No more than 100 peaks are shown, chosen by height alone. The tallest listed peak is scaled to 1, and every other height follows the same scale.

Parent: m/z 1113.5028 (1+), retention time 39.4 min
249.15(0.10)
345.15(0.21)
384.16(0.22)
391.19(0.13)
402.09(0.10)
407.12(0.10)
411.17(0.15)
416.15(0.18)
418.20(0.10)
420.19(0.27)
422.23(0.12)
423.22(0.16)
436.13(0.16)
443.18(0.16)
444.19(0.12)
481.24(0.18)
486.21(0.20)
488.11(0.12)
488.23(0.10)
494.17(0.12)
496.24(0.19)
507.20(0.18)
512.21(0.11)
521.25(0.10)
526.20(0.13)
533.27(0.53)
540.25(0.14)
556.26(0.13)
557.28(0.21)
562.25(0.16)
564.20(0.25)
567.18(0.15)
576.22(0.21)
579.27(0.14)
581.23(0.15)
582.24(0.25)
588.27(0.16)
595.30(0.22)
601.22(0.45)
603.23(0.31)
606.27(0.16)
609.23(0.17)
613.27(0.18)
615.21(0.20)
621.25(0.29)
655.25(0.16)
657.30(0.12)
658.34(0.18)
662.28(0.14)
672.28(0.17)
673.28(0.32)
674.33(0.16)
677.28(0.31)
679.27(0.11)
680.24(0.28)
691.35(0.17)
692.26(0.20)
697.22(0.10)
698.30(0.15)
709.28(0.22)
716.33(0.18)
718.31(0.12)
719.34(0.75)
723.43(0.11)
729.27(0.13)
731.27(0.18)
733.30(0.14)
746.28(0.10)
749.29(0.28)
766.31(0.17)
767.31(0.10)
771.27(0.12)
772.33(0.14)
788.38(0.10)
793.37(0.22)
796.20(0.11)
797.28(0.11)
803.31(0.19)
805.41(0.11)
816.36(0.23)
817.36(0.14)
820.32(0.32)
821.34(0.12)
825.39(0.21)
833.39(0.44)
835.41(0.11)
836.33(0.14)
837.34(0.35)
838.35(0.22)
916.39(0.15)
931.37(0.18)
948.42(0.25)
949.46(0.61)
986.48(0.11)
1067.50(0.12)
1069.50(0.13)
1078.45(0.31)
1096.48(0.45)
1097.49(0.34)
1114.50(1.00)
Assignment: IYAGQWNDF (99%)
Modified residues: none | Matched intensity: 27% | Bonds covered: 7 of 8 | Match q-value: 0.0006 | Stretches of unproven order: I1-Y2
Interpreted peaks: 719.34 -> b6+ | 533.27 -> b5+ | 833.39 -> b7+ | 837.34 -> y7+ | 820.32 -> y7-NH3+ | 749.29 -> y6-NH3+ | 420.19 -> internal-YAGQ | 564.20 -> y4-NH3+ | 948.42 -> b8+ | 816.36 -> b7-NH3+ | 709.28 -> y5+ | 838.35 -> y7+ 13C | 692.26 -> y5-NH3+ | 416.15 -> internal-WND | 931.37 -> b8-NH3+ | 691.35 -> a6+ | 766.31 -> y6+ | 581.23 -> y4+ | 817.36 -> b7-NH3+ 13C | 249.15 -> a2+ | 767.31 -> y6+ 13C

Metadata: The analysed material came from Homo sapiens. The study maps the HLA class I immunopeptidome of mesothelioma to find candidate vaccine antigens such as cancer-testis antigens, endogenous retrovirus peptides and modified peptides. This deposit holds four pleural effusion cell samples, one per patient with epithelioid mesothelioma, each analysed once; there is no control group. The sample: material: pleural effusion cells; clinical group: epithelioid malignant pleural mesothelioma; extract: HLA class I peptides (W6/32 immunoprecipitation). The peptides were not produced by a protease digestion step. The instrument was Bruker Daltonics timsTOF series.